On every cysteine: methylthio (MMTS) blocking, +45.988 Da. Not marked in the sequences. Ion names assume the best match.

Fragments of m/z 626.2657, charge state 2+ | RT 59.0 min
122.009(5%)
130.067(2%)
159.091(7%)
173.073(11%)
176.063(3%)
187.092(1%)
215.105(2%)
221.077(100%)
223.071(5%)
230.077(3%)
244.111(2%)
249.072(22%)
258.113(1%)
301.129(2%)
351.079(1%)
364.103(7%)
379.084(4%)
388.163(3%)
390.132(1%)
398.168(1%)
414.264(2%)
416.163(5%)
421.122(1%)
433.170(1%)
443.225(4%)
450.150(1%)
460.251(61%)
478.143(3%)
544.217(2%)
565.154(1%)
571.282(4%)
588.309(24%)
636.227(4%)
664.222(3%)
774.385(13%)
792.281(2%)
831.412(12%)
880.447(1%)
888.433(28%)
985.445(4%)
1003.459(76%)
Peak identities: y4 (460.251), y5 (588.309), y6 (774.385), y7 (831.412), y8 (888.433), y9 (1003.459), b2 (249.072), b3 (364.103), b4 (421.122), b5 (478.143), b6 (664.222), b7 (792.281), y4-NH3 (443.225), y5-NH3 (571.282), y9-H2O (985.445), a1 (122.009), a2 (221.077), a5 (450.150), a6 (636.227), int DGG (230.077), int GGW (301.129), immonium W (159.091)
Shortlist:
- CVDGGWQPTSR	confident, 99%
PTMs: only the fixed ones
Molecular formula: C51H78N16O17S2
Monoisotopic mass: 1250.5172 Da
Precursor error: -0.3 ppm
Share of listed intensity explained: 89%
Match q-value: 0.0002
From protein: Sushi domain-containing protein (HPBE_LOCUS13571, A0A183FY74)
Protein positions: 134-144
Organism: Heligmosomoides polygyrus
Measured neutral mass: 1250.517 Da
Stretches of unproven order: C1-V2, P8-R11

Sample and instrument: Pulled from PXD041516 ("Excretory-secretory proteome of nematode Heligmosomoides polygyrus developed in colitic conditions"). The sample was sourced from Heligmosomoides polygyrus bakeri. Recorded for this sample: material: excretory-secretory products; time: L4 stage (6 days post infection). Cleavage enzyme: trypsin. The spectra were recorded on LTQ Orbitrap Elite.